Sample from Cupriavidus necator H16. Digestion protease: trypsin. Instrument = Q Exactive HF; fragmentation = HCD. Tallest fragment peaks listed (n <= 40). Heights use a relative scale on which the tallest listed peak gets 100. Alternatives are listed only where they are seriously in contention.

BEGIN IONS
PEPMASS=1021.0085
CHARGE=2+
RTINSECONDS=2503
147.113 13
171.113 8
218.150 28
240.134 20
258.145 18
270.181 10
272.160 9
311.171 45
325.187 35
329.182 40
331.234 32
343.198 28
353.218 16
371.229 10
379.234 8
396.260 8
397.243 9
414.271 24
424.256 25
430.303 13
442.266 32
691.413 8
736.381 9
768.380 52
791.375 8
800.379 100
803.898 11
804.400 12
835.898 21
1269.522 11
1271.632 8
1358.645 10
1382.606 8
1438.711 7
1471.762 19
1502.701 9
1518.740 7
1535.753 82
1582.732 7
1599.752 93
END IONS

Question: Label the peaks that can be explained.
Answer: y(1) +K = 147.113; y(2) +A = 218.150; y(3) +L = 331.234; y(4) +V = 430.303; y(6) +NF = 691.413; y(12) = 1358.645; y(14) +GS = 1502.701; y(15) +P = 1599.752; y(15)++ = 800.379; y(16)++ +A = 835.898; b(2) +IG = 171.113; b(3) +V = 270.181; b(4) +T = 371.229; b(5) +A = 442.266; y(15)-CH4SO = 1535.753; y(15)-NH3 = 1582.732; y(15)-CH4SO++ = 768.380; y(15)-H2O++ = 791.375; y(16)-CH4SO++ = 803.898; b(4)-H2O = 353.218; b(5)-H2O = 424.256; a(5) = 414.271; int. GVT-H2O = 240.134; int. GVT = 258.145; int. VTA = 272.160; int. GVTA = 329.182; y(16)-CH4SO++ iso1 = 804.400

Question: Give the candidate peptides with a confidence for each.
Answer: IGVTAPGSSTNM(ox)M(ox)ANFVLAK (almost certain)

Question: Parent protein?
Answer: ABC-type transporter, periplasmic component (H16_A2383, Q0K943), residues 144 to 163.